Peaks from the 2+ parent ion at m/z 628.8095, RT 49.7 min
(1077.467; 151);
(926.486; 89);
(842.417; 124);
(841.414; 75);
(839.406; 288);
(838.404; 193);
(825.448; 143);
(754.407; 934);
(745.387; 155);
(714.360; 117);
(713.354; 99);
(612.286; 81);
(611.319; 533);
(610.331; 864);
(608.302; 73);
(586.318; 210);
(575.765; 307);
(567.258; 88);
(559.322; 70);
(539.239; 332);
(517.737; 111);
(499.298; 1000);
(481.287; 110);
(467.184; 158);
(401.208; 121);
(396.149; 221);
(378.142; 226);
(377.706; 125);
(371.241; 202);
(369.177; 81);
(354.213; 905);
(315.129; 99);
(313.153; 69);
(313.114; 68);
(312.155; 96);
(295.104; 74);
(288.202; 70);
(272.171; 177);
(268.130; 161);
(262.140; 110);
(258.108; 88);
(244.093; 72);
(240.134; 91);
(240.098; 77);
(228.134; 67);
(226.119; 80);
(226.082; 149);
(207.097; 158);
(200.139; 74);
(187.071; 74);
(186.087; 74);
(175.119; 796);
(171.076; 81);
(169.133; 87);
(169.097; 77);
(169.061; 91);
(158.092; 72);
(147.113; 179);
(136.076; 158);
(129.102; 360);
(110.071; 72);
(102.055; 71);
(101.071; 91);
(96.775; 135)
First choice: S[Formyl]AGSTAPAPEAAAK [75%] / [Formyl]-SAGSTAPAPEAAAK [15%]
The site of the modification is ambiguous.
Observed mass: 1255.604 Da
Identified fragments for the leading candidate:
  754.407 y8
  129.102 y1-H2O
  586.318 y6
  147.113 y1
  226.082 b3-H2O
  825.448 y9
  377.706 y8^2
  169.061 b2-H2O
  926.486 y10
  200.139 y2-H2O
  187.071 b2
  244.093 b3
  102.055 immonium E
  313.114 b4-H2O

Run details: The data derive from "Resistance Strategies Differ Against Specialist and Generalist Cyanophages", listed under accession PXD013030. Sample conditions: organism: Synechococcus; treatment: cyanophage infection. Protein digestion was performed with trypsin. Acquisition details: instrument Q Exactive, fragmentation HCD.